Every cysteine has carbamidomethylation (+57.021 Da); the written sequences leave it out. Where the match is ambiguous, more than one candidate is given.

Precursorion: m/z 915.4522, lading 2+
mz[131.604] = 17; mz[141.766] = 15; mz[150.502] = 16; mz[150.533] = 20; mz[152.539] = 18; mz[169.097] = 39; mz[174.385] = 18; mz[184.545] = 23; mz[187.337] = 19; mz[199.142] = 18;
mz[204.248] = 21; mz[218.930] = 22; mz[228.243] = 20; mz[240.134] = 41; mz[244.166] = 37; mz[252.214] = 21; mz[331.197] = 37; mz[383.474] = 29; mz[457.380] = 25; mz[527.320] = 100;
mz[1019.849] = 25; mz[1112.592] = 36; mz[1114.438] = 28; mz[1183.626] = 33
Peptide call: PAAFEMAEVDEIPVSPK (prob. 90%)
Modifications: none
Molecular formula: C82H128N18O27S
Precursor error: -1.0 ppm
Intensity explained: 48%
Protein match: Remodeling and spacing factor 1-like (LOC113497447, A0A7E5VXF6)
Location: 359-375
Measured neutral mass: 1828.890 Da
Ion assignments:
244.166	y2+
331.197	y3+
527.320	y5+
1112.592	y10+
1183.626	y11+
169.097	b2+
240.134	b3+

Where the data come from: The study's record names Spodoptera frugiperda and Trichoplusia ni. Proteolysis: trypsin. The software merged each recognised isotope cluster into one peak at charge 1.